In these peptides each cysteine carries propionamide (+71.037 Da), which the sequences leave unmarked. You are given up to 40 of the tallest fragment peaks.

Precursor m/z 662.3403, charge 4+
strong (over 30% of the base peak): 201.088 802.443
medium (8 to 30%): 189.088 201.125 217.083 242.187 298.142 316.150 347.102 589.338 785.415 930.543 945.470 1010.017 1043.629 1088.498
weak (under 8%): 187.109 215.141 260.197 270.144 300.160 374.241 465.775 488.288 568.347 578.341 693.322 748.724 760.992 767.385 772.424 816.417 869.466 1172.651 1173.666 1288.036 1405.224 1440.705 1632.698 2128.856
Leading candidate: AEVSELKCGDLEEELKNVTNNLK
Posterior probability: 99%
Alternatives: nothing close
PTMs: only the fixed ones
Matched intensity: 74%
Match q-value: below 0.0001
From protein: Tropomyosin alpha-4 chain (TPM4, P67936)
Observed mass: 2645.332 Da
Stretches of unproven order: A1-E2, S4-K7, C8-D10, L11-E13, N17-V18, L22-K23
Ions assigned:
mz,ion
187.109,int VS
189.088,int SE-CO
201.088,b2
201.125,int VT
217.083,int SE
242.187,y2-H2O
260.197,y2
298.142,int EVS-H2O
300.160,b3
316.150,int EVS
347.102,int CGD
374.241,y3
465.775,y8++
488.288,y4
589.338,y5
772.424,y13++
785.415,y7-NH3
802.443,y7
930.543,y8
945.470,y16++
1043.629,y9
1172.651,y10

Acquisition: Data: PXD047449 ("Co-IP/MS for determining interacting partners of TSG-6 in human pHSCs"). The sample was sourced from Homo sapiens. The sample: material: primary hepatic stellate cells; treatment: recombinant His-tagged TSG-6; time: 2 h; extract: anti-His tag co-immunoprecipitation. Proteins were digested with trypsin. Tandem mass spectra were obtained on Orbitrap Fusion by means of HCD fragmentation.